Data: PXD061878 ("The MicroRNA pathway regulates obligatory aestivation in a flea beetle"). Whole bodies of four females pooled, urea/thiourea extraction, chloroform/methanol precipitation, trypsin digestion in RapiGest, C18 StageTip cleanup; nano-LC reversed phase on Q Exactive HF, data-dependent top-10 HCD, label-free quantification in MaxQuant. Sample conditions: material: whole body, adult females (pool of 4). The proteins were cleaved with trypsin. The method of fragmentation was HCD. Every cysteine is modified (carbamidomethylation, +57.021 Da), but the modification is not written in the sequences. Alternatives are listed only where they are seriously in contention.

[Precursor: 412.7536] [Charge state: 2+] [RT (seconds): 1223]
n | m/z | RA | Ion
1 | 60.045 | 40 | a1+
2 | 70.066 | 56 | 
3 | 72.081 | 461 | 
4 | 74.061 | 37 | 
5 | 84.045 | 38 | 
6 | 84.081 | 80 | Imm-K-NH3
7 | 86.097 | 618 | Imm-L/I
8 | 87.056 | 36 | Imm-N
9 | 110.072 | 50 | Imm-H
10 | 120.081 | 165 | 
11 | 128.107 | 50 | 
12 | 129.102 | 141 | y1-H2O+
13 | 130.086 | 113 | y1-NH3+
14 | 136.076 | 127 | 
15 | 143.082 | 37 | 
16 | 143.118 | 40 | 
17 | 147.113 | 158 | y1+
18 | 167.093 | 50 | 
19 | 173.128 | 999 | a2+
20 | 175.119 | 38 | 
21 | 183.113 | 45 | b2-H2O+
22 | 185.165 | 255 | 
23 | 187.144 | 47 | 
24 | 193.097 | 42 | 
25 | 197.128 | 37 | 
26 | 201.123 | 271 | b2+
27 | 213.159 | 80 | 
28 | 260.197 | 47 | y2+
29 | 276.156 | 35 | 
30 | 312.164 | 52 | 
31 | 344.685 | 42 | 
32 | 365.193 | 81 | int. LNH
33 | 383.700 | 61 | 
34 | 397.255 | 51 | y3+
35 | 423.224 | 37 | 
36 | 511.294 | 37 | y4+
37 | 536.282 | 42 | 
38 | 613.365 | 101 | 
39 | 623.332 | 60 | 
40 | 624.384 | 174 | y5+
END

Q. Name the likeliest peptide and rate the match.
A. SILNHLK
Confidence: confident